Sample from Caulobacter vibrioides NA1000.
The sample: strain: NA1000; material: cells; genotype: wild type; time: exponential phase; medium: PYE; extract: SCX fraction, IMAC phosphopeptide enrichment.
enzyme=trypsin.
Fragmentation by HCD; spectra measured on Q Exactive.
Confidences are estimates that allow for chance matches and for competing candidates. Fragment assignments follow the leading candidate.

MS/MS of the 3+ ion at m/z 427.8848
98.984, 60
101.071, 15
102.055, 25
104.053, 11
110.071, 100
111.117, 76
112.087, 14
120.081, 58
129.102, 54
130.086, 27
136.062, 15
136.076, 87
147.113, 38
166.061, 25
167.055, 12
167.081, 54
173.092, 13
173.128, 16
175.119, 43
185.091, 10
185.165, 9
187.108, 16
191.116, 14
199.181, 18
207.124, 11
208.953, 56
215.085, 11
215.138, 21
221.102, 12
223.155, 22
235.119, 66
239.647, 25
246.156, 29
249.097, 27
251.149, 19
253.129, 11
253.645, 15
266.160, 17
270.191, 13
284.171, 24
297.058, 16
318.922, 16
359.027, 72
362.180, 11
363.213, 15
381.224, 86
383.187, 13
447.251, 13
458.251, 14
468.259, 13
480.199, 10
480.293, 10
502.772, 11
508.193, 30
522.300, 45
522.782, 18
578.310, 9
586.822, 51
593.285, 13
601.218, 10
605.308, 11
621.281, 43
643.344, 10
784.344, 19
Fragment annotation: imm H = 110.071, imm Y = 136.076, y3 = 381.224, y1-H2O = 129.102, b5-H2O = 621.281, y1 = 147.113, b4-H2O = 508.193, y1-NH3 = 130.086, a1 = 102.055, y2 = 284.171, b6-H2O = 784.344, y2-H2O = 266.160, y3-H2O = 363.213, imm Q = 101.071, y3++ = 191.116, y7++ = 447.251, imm M = 104.053, y8-NH3++ = 502.772, y4 = 480.293
First choice: EMQHLYVPHK
Confidence in the match: weak, 50%
Alternatives: EMQHIYVPHK [weak, 50%]
Precursor neutral mass: 1280.633 Da